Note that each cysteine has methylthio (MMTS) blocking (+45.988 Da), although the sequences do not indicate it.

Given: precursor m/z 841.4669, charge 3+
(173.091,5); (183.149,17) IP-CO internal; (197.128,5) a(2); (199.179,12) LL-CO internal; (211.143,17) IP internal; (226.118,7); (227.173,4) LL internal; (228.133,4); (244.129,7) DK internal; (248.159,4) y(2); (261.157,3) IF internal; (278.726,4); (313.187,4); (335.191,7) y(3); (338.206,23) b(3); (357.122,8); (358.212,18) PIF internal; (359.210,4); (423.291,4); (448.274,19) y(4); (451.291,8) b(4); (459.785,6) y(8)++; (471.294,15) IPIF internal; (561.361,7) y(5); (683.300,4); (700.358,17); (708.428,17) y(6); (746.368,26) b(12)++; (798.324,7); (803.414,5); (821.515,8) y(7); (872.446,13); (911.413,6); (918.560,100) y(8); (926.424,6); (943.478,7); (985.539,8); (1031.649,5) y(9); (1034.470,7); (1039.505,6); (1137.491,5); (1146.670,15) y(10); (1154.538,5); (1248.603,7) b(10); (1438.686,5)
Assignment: [Gln->pyro-Glu]-QLLIDKFYEDKDIPIFILSTK, probability 0.99
Modified residues: cyclisation to pyroglutamate on the N-terminus
Molecular formula: C121H188N24O34
Theoretical neutral mass: 2521.3720 Da
Precursor mass error: +2.7 ppm
Explained intensity: 71%
Protein's organism: Saccharomyces cerevisiae

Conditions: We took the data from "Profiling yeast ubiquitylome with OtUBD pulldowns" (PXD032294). The sample material stems from Saccharomyces cerevisiae. Sample conditions: material: whole cell lysate, affinity pulldown eluate; medium: YPD; time: mid-exponential phase. Digested with trypsin. Spectra from Q Exactive.